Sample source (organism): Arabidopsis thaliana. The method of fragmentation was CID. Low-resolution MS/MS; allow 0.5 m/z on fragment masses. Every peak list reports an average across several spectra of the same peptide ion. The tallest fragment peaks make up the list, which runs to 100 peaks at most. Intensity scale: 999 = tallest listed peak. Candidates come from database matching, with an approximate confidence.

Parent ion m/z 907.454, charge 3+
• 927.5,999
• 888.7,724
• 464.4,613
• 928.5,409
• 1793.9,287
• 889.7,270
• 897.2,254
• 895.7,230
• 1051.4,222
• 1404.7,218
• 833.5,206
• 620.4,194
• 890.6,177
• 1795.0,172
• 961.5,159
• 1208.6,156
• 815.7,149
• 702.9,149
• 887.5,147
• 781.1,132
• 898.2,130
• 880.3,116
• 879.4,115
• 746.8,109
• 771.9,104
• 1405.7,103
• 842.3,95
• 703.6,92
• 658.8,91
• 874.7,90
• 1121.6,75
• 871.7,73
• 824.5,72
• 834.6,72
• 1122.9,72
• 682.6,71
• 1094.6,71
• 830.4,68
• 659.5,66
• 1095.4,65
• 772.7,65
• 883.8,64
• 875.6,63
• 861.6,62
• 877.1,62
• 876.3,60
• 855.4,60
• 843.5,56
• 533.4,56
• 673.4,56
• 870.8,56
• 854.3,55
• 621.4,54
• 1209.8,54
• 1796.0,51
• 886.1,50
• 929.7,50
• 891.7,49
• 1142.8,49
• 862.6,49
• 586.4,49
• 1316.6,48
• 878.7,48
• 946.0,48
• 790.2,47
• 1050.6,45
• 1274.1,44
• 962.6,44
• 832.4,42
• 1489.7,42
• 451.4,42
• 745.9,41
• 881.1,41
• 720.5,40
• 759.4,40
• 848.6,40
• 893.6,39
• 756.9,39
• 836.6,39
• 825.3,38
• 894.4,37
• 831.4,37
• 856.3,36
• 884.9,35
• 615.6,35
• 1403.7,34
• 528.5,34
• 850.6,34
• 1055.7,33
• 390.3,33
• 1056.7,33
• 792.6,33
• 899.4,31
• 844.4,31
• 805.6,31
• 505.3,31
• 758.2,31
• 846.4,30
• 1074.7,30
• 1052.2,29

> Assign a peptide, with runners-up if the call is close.
[+304.2054]-SLSQLQC[+57.0215]SPVSSSQPPLSGDDAR
Posterior probability: 0.99
Runners-up: nothing close

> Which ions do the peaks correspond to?
y5: 533.4
y6: 620.4
y8: 830.4
y9: 927.5
y9(2+): 464.4
y13: 1316.6
y13(2+): 658.8
y15(2+): 756.9
y17(2+): 880.3
b2: 505.3
b4: 720.5
b5: 833.5
b6: 961.5
b7: 1121.6
b8: 1208.6
b10: 1404.7
b10(2+): 702.9
b11(2+): 746.8
b14: 1793.9
b14(2+): 897.2
b15(2+): 946.0
b17(2+): 1051.4
b18(2+): 1094.6
b12-18(2+): 781.1
b14-18(2+): 888.7
y6 iso1: 621.4
y8 iso1: 831.4
b5 iso1: 834.6
y9 iso1: 928.5
b6 iso1: 962.6
b8 iso1: 1209.8
b10 iso1: 1405.7
b14 iso1: 1795.0

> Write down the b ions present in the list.
b2, b4, b5, b6, b7, b8, b10, b11, b14, b15, b17 and b18.

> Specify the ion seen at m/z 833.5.
The peak at m/z 833.5 is b5: the first 5 residues (SLSQL), charge 1+.

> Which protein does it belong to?
Probable pterin-4-alpha-carbinolamine dehydratase, chloroplastic (ATP1, Q9LU63), residues 98 to 120.

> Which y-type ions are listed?
y5, y6, y8, y9, y13, y15 and y17.